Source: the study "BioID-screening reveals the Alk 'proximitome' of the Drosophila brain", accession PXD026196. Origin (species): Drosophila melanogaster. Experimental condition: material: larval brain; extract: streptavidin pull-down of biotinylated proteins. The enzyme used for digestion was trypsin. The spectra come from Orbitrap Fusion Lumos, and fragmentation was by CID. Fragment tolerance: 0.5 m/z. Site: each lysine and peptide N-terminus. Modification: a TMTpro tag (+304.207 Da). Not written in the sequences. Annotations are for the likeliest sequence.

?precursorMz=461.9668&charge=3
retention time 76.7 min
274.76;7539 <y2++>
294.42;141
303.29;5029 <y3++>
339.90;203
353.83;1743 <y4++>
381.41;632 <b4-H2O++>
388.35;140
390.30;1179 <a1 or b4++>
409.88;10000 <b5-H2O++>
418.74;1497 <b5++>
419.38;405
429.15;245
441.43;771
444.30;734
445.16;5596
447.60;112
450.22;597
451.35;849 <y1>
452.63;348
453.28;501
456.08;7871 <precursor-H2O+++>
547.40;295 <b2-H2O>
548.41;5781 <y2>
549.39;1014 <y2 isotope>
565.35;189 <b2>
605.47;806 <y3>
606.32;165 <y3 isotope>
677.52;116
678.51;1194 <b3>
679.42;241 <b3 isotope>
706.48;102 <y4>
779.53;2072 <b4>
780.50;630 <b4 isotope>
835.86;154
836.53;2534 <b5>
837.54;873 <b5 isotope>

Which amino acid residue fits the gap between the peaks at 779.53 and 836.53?
The residue matching the gap of 57.00 is glycine (G), residue mass 57.02.

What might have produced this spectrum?
1. IFLTGPK (confident, 99%)

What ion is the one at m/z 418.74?
The peak at m/z 418.74 is b5++: the first 5 residues (IFLTG), charge 2+.

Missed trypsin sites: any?
None present.

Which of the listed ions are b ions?
b2, b3, b4 and b5.